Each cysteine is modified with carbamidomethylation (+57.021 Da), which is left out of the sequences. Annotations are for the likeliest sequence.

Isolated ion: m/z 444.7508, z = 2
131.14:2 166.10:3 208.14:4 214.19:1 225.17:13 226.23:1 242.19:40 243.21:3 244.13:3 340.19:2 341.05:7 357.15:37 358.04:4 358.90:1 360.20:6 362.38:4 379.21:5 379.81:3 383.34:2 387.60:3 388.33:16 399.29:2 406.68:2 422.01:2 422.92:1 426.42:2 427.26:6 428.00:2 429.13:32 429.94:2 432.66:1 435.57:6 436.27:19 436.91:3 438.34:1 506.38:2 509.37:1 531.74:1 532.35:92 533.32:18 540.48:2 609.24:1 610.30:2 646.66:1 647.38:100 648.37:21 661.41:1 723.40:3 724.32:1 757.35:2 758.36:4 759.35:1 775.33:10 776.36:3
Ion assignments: 166.10 is y1 +F; 532.35 is y4 +PRL; 647.38 is y5 +D; 775.33 is y6 +Q; 388.33 is y6++; 242.19 is b2 +IQ; 357.15 is b3 +D; 723.40 is b6 +PRL; 758.36 is y6-NH3; 225.17 is b2-NH3; 340.19 is b3-NH3; 358.04 is b3 iso1; 533.32 is y4 iso1; 648.37 is y5 iso1; 724.32 is b6 iso1; 759.35 is y6-NH3 iso1; 776.36 is y6 iso1
Sequence: IQDPRLF - 99%
Modifications: none; Error: +0.6 ppm; Matched intensity: 73%; Bonds covered: 4 of 6; Species: Homo sapiens; Observed mass: 887.487 Da; Peptide ends: one end was not made by the enzyme

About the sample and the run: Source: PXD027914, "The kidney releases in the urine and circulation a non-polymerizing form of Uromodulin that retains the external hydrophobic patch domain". Derived from Homo sapiens. Sample details: method: Orbitrap Fusion Lumos, chymotrypsin digest, CID. Digestion protease: chymotrypsin. Fragmented by CID. The fragment scans are low resolution (about ±0.5 m/z).